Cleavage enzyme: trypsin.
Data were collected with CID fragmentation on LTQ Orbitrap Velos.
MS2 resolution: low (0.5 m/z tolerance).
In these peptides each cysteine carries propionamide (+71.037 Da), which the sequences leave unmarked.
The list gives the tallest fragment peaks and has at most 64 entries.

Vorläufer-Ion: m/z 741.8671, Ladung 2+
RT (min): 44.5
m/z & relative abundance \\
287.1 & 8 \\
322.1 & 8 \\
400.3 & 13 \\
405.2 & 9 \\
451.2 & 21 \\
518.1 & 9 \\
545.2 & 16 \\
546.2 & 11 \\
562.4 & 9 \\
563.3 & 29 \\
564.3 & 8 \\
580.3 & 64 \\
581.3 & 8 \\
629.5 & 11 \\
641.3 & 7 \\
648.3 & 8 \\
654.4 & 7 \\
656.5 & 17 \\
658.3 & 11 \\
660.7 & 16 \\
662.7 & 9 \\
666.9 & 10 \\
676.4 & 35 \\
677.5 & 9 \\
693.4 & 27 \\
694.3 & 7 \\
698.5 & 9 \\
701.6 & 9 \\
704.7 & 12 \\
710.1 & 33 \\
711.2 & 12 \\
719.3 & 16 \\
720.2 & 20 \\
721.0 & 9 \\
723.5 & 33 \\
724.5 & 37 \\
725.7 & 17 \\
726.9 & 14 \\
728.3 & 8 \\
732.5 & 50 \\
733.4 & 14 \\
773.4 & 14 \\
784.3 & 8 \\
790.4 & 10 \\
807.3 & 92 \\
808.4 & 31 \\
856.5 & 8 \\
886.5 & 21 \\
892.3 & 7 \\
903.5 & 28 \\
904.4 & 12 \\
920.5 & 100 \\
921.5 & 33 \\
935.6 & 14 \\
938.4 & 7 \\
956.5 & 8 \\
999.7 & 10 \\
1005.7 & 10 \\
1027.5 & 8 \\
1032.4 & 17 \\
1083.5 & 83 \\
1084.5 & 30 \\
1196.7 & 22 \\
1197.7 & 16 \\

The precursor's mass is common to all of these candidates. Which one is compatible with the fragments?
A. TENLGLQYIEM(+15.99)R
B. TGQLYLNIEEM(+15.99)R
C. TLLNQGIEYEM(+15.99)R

(B)

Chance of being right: 99%
Peak labels: 287.1 b3, 322.1 y2, 400.3 b4, 451.2 y3, 545.2 b5-H2O, 563.3 b5, 564.3 b5 13C, 580.3 y4, 581.3 y4 13C, 648.3 a6, 658.3 b6-H2O, 676.4 b6, 677.5 b6 13C, 693.4 y5, 694.3 y5 13C, 732.5 precursor-H2O++, 773.4 b7-NH3, 790.4 b7, 807.3 y6, 808.4 y6 13C, 886.5 b8-NH3, 903.5 b8, 904.4 b8 13C, 920.5 y7, 921.5 y7 13C, 1032.4 b9, 1083.5 y8, 1084.5 y8 13C, 1196.7 y9, 1197.7 y9 13C